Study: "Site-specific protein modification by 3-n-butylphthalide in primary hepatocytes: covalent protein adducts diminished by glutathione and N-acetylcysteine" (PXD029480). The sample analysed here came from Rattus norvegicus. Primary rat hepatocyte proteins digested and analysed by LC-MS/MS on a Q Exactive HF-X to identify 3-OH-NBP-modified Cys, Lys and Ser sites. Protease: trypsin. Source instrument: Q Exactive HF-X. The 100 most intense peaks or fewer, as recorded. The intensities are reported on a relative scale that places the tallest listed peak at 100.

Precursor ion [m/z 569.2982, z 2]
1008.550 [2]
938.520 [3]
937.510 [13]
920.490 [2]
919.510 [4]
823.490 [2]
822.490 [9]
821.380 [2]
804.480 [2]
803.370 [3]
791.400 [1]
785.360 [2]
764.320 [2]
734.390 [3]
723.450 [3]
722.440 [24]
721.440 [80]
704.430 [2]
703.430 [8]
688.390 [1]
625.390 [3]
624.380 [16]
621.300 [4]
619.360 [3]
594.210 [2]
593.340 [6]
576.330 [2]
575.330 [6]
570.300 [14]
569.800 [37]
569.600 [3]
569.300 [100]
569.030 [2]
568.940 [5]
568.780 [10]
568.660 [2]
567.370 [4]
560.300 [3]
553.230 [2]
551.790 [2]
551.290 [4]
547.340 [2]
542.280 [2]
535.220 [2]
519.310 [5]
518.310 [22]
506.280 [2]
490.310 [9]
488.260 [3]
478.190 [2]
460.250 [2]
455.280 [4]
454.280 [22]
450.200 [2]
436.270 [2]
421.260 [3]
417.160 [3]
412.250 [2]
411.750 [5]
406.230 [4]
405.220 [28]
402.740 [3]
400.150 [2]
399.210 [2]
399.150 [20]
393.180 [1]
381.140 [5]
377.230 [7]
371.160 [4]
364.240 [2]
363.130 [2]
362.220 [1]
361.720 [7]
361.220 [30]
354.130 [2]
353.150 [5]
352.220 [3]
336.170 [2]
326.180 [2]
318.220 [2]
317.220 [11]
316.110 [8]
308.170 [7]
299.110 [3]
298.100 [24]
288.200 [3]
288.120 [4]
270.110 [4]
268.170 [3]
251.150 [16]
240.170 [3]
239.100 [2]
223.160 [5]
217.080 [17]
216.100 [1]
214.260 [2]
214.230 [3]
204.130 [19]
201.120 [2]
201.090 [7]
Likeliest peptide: EADTPGIHIGK, 99%
Calculated mass: 1136.5826 Da; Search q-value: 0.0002; From protein: Medium-chain specific acyl-CoA dehydrogenase, mitochondrial (Acadm, P08503); Protein positions: 225-235; Neutral mass: 1136.582 Da; Peptide ends: one end was not made by the enzyme
Peak assignments: 201.090 b2 | 251.150 int. IH | 288.120 a3 | 298.100 b3-H2O | 316.110 b3 | 317.220 y3 | 318.220 y3+i | 361.220 y7^2 | 361.720 y7^2+i | 362.220 y7^2+2i | 371.160 int. DTPG | 399.150 b4-H2O | 400.150 b4-H2O+i | 402.740 y8-H2O^2 | 411.750 y8^2 | 412.250 y8^2+i | 417.160 b4 | 421.260 int. GIHI | 436.270 y4-H2O | 454.280 y4 | 455.280 y4+i | 460.250 y9-H2O^2 | 518.310 int. PGIHI | 519.310 int. PGIHI+i | 553.230 b6-H2O | 560.300 parent-H2O^2 | 567.370 y5 | 569.300 parent^2 | 569.800 parent^2+i | 570.300 parent^2+2i | 575.330 int. PGIHIG | 576.330 int. PGIHIG+i | 624.380 y6 | 721.440 y7 | 722.440 y7+i | 723.450 y7+2i | 803.370 b8-H2O | 804.480 y8-H2O | 821.380 b8 | 822.490 y8 | 823.490 y8+i | 919.510 y9-H2O | 920.490 y9-NH3 | 937.510 y9 | 938.520 y9+i | 1008.550 y10